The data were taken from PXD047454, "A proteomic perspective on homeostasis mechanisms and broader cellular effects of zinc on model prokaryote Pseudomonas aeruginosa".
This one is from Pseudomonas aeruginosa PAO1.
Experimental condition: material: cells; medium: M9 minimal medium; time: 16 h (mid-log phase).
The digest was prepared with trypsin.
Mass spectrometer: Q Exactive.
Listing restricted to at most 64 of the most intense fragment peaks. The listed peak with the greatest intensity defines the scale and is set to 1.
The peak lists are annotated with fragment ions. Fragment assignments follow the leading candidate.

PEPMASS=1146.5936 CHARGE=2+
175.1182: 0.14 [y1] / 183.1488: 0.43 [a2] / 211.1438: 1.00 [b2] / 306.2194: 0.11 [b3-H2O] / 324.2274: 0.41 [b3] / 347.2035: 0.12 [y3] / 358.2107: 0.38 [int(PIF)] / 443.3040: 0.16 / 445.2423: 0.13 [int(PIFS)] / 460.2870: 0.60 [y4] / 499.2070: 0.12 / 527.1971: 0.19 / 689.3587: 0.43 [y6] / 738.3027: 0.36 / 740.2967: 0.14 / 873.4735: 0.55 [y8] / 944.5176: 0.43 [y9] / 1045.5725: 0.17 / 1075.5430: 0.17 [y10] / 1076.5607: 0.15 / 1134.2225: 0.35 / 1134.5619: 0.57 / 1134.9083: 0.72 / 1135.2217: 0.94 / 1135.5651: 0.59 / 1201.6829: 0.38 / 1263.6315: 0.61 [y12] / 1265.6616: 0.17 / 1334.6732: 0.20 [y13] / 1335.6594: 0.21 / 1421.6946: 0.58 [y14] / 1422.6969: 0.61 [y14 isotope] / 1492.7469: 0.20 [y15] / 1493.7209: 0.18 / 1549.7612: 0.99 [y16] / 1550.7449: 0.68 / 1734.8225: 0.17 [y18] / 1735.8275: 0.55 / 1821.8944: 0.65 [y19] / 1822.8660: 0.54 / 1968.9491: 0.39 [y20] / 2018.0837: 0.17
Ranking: {"LPIFSGQGASASTMAAINDLATR": "probable"}
Mods: none
Molecular formula: C98H162N28O33S
Precursor error: +6.4 ppm
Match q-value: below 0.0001
Protein match: DUF1302 domain-containing protein (PA3923, Q9HX90)
Location: 330-352
Species: Pseudomonas aeruginosa
Measured neutral mass: 2291.173 Da